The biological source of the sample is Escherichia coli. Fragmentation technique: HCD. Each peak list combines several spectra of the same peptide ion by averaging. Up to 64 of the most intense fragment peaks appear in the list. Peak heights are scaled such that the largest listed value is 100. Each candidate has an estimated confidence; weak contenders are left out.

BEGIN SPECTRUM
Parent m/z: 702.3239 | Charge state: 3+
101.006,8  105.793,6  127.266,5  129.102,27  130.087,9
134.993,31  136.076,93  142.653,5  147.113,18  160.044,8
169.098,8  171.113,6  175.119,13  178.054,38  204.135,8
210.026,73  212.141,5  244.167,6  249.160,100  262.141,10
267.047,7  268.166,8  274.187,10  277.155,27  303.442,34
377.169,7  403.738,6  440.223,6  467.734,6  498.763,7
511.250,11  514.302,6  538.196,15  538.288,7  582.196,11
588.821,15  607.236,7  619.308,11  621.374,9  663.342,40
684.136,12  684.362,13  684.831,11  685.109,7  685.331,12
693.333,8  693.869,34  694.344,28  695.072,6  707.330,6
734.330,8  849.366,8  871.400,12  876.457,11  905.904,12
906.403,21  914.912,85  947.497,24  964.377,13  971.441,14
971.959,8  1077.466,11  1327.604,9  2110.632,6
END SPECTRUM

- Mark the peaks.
  y1-H2O = 129.102; y1-NH3 = 130.087; Imm-Y = 136.076; y1 = 147.113; a2 = 249.160; y2 = 262.141; b2 = 277.155; y3 = 377.169; y6 = 619.308; y7 = 734.330; y8 = 849.366; y16(2+) = 871.400; y17-H2O(2+) = 905.904; y17-NH3(2+) = 906.403; y17(2+) = 914.912; y9 = 964.377; y18(2+) = 971.441; y18(2+) 13C = 971.959; y10 = 1077.466; y12 = 1327.604

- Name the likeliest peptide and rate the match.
  YLSGYGHHIIDDDGGKDDK (confidence 0.99)

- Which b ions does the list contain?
  b2.